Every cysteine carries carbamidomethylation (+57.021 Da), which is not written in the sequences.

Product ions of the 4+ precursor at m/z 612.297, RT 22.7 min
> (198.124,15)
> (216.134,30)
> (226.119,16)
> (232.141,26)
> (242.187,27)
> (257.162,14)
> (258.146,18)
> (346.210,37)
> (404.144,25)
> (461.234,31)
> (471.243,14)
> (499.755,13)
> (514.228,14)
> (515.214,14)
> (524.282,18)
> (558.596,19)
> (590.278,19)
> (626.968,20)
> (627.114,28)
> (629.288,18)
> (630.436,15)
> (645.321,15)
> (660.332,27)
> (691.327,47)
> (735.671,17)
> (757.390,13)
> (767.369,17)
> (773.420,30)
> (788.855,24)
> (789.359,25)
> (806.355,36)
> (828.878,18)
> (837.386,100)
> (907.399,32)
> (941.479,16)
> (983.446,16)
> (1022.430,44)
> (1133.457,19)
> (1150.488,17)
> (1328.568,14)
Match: LKDSNSKPPSNKQDTDTEDAQK
Assignment confidence: very strong, 99%
Modified residues: none; Molecular formula: C99H164N30O42; Calculated monoisotopic mass: 2445.1619 Da; Share of listed intensity explained: 71%; Bond coverage: 12 of 21; Species: Mus musculus; Precursor neutral mass: 2445.159 Da; Residues the ladder does not order: L1-K2, D3-S6, P9-K12, A20-K22
Peak annotations: 837.386: y15++, 691.327: y6, 1022.430: y9, 346.210: y3, 806.355: y7, 907.399: y8, 461.234: y4, 773.420: b7, 216.134: int(SK), 242.187: b2, 404.144: int(DSNS), 789.359: y14++ M+1, 788.855: y14++, 590.278: y5, 1133.457: y10-NH3, 558.596: y15+++, 258.146: y2-NH3, 524.282: int(PPSNK), 828.878: y15-NH3++, 1150.488: y10, 735.671: y20+++, 645.321: b6, 198.124: int(SK-H2O), 257.162: y2-H2O

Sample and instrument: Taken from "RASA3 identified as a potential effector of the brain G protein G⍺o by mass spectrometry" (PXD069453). Species of origin: Mus musculus. The sample: material: whole brain lysate immunoprecipitate; treatment: anti-Gαo IP, GTPγS; dose: 100 µM nucleotide; extract: gel plug in-gel tryptic digest. Proteins were digested with trypsin. The instrument in this experiment was Q Exactive Plus.